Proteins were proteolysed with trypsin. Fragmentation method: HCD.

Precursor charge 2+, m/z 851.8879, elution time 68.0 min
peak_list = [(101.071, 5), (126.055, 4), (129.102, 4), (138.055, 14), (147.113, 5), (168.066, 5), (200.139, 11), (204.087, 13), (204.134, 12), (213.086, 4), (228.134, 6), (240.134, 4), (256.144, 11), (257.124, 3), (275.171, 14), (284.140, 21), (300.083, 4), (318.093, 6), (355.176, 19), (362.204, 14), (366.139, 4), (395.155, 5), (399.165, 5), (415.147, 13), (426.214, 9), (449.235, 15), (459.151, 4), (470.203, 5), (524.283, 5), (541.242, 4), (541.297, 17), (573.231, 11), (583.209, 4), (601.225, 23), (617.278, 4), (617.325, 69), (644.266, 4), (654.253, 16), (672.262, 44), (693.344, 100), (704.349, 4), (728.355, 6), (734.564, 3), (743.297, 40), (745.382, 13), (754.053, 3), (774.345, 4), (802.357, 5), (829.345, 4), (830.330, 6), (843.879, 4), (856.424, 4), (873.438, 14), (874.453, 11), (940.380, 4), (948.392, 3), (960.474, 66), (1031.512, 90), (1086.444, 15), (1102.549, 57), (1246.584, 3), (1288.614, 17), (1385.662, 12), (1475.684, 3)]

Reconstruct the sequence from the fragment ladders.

The precursor has m/z 851.8879 and charge 2+, which gives a neutral mass of 1701.761 Da.

In the y series, reading runs from the C-terminus and begins at water plus a proton (19.018):
y1 147.113: +128.095 = K
y2 204.134: +57.021 = G
y3 275.171: +71.037 = A
y4 362.204: +87.033 = S
y5 449.235: +87.031 = S
y7 617.325: +168.090 = a gap, perhaps A + P
y8 745.382: +128.057 = Q
y9 873.438: +128.056 = Q
y10 960.474: +87.036 = S
y11 1031.512: +71.038 = A
y12 1102.549: +71.037 = A
From the last y ion to the whole peptide (MH+): 600.22 = a gap that this step does not resolve

b series, N-terminal residue first, counted from a proton (1.007):
b(n) 318.093: +317.086 = a gap that this step does not resolve
b(n) 415.147: +97.054 = P
b(n) 601.225: +186.078 = W
b(n) 672.262: +71.037 = A
b(n) 743.297: +71.035 = A
b(n) 830.330: +87.033 = S
b(n) 1086.444: +256.114 = tentatively Q + Q

Together the steps give (317.086 Da)PWAASQQ(168.090 Da)SSAGK, with each open stretch written as its mass.

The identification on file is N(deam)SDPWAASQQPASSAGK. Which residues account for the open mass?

- N(deam)SD: calculated 317.086, observed 317.086
- PA: calculated 168.090, observed 168.090
Whole peptide: calculated 1701.759 Da, measured 1701.761.

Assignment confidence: 99%
Labelled peaks:
101.071  Q immonium
129.102  y(1)-H2O
147.113  y(1)
204.134  y(2)
213.086  int DP
256.144  int PW-CO
257.124  int QQ
275.171  y(3)
284.140  int PW
300.083  b(3)-H2O
318.093  b(3)
355.176  int PWA
362.204  y(4)
399.165  int DPW
415.147  b(4)
426.214  int PWAA
449.235  y(5)
470.203  int DPWA
573.231  a(5)
583.209  b(5)-H2O
601.225  b(5)
617.325  y(7)
644.266  a(6)
654.253  b(6)-H2O
672.262  b(6)
693.344  y(14)^2
728.355  y(8)-NH3
743.297  b(7)
745.382  y(8)
830.330  b(8)
873.438  y(9)
940.380  b(9)-H2O
960.474  y(10)
1031.512  y(11)
1086.444  b(10)
1102.549  y(12)